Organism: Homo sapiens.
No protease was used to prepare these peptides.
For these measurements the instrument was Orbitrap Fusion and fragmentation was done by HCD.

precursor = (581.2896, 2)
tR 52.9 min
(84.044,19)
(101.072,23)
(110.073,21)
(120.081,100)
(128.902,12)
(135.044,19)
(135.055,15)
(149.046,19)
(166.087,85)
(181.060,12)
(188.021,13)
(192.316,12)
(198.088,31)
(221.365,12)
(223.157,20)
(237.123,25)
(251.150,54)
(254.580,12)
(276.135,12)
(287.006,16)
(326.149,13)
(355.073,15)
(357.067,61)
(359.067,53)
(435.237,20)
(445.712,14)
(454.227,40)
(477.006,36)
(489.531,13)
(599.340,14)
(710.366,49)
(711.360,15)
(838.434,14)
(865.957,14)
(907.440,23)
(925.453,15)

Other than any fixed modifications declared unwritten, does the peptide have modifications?
No, none.

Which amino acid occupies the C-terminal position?
That is phenylalanine (F).

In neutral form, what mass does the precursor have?
Take the m/z, subtract 1.00728, multiply what remains by 2, and you get 1160.565 Da.

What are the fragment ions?
84.04 (imm Q-NH3) | 101.07 (imm Q) | 110.07 (imm H) | 120.08 (imm F) | 166.09 (y_1) | 223.16 (a_2) | 237.12 (y_2) | 251.15 (b_2) | 276.14 (internal FQ) | 435.24 (b_4) | 454.23 (b_8-H2O++) | 710.37 (b_6) | 838.43 (b_7) | 907.44 (b_8-H2O) | 925.45 (b_8)

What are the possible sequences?
HLPSFQQSAF
Confidence: confident, 99%

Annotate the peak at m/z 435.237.
m/z 435.237 is b_4: the first 4 residues (HLPS), charge 1+.